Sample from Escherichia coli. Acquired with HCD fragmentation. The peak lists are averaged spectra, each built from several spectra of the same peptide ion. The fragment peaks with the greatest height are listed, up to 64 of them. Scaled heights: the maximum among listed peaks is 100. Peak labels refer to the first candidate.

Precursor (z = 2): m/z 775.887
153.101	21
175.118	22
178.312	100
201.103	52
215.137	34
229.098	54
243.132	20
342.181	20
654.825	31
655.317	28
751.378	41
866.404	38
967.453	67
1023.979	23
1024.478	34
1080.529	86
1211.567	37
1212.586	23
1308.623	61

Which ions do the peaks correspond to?
1080.529 is y8+, 967.453 is y7+, 1308.623 is y10+, 229.098 is int PM, 201.103 is int PM-CO, 751.378 is y5+, 866.404 is y6+, 1211.567 is y9+, 215.137 is a2+, 654.825 is y10++, 655.317 is y10++ isotope, 1212.586 is y9+ isotope, 175.118 is y1+, 342.181 is int PML, 243.132 is b2+

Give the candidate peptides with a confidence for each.
IEPMLTDQWYVR (0.99)

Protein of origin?
Valine--tRNA ligase (valS, P07118), residues 374 to 385.

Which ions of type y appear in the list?
y1, y5, y6, y7, y8, y9 and y10.

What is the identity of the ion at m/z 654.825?
Peak at m/z 654.825, assigned y10++: the last 10 residues (PMLTDQWYVR), charge 2+.

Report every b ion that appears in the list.
b2.